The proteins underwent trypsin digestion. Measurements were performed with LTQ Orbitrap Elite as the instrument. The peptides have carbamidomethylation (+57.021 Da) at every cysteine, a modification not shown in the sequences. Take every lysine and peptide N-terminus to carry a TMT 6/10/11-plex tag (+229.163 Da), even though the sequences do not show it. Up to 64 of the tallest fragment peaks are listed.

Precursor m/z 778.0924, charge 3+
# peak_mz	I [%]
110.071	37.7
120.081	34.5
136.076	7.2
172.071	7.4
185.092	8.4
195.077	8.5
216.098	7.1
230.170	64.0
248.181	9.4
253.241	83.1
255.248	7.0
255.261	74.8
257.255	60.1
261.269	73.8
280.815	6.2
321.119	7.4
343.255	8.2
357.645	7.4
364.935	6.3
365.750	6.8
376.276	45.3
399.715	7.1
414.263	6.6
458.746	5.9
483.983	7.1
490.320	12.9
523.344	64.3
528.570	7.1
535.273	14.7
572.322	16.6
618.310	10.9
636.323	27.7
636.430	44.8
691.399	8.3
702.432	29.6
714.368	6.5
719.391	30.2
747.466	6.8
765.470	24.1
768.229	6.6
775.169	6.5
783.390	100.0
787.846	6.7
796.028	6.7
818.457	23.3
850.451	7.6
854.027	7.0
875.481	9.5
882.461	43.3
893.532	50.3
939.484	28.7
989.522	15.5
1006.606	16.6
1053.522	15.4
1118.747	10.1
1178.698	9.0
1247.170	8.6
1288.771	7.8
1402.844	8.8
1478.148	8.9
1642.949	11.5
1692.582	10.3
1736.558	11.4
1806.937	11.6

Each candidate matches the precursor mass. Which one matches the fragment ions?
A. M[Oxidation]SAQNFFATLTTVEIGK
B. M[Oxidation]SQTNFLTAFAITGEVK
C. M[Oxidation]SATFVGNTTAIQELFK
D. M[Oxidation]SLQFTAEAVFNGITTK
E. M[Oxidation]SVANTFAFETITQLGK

Answer: C

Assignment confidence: very strong
Peaks accounted for:
b5	783.390
y2	523.344
tag ion	230.170
y5	893.532
y1	376.276
y3	636.430
b6	882.461
F immonium	120.081
b5-64	719.391
b7	939.484
b4	636.323
y4	765.470
b6-64	818.457
b4-64	572.322
y6	1006.606
b8-64	989.522
b8	1053.522
b3	535.273
b4-18	618.310
b7-64	875.481
y8	1178.698
y4-18	747.466